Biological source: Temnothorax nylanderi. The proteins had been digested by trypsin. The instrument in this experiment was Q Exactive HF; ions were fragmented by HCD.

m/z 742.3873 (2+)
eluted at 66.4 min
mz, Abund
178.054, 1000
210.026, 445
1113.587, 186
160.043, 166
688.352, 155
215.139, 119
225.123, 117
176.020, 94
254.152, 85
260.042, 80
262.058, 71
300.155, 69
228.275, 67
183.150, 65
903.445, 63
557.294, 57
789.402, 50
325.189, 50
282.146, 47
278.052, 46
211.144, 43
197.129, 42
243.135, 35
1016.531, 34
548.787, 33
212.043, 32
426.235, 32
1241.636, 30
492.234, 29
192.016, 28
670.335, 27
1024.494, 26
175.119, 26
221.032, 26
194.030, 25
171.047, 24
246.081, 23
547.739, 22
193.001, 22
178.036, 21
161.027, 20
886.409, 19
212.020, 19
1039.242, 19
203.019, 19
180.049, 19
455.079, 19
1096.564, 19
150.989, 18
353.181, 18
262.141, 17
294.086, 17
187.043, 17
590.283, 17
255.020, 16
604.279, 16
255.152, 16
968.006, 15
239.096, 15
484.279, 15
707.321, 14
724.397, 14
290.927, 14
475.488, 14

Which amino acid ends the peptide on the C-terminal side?
That is lysine (K).

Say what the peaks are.
- 262.141: y2 +DK
- 492.234: y4 +TE
- 688.352: y6 +PV
- 789.402: y7 +T
- 903.445: y8 +N
- 1016.531: y9 +L
- 1113.587: y10 +P
- 557.294: y10^2
- 1241.636: y12 +GA
- 243.135: b2 +EL
- 300.155: b3 +G
- 670.335: y6-H2O
- 886.409: y8-NH3
- 1096.564: y10-NH3
- 548.787: y10-NH3^2
- 225.123: b2-H2O
- 282.146: b3-H2O
- 353.181: b4-H2O
- 215.139: a2
- 325.189: int(PLN)
- 426.235: int(PLNT)

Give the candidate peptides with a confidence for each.
ELGAPLNTPVTEDK
P(correct): 99%

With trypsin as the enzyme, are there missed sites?
Count: 0.

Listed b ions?
b2 and b3.